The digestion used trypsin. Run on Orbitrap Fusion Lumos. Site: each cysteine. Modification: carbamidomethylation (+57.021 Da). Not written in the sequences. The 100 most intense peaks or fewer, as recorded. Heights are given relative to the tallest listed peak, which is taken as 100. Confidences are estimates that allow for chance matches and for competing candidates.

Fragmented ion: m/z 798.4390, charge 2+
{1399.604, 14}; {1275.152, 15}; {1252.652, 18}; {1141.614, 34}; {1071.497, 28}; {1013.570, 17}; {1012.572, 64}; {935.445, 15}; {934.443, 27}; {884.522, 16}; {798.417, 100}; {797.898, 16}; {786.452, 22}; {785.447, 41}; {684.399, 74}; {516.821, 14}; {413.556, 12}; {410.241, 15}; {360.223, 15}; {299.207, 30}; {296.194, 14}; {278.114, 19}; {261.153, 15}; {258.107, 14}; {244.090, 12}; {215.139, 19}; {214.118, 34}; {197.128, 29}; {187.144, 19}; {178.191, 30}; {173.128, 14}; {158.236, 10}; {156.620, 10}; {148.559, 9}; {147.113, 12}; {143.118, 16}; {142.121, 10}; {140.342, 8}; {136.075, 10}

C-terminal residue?
Lysine [K].

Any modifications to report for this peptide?
No modifications to list.

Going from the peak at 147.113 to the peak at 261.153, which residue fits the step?
Observed difference: 114.040. Matching residue: asparagine (N). Residue mass: 114.043.

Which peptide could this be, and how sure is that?
VGGIQEGAVTPAGVVNK (0.99)

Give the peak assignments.
147.113,y1
214.118,b3
258.107,QE internal
261.153,y2
360.223,y3
684.399,y7
785.447,y8
786.452,y8 iso1
884.522,y9
1012.572,y11
1013.570,y11 iso1
1141.614,y12
1252.652,y13-17

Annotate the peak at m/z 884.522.
At m/z 884.522 the ion is y9, which denotes the last 9 residues (VTPAGVVNK), charge 1+.

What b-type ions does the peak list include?
b3.

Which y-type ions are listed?
y1, y2, y3, y7, y8, y9, y11 and y12.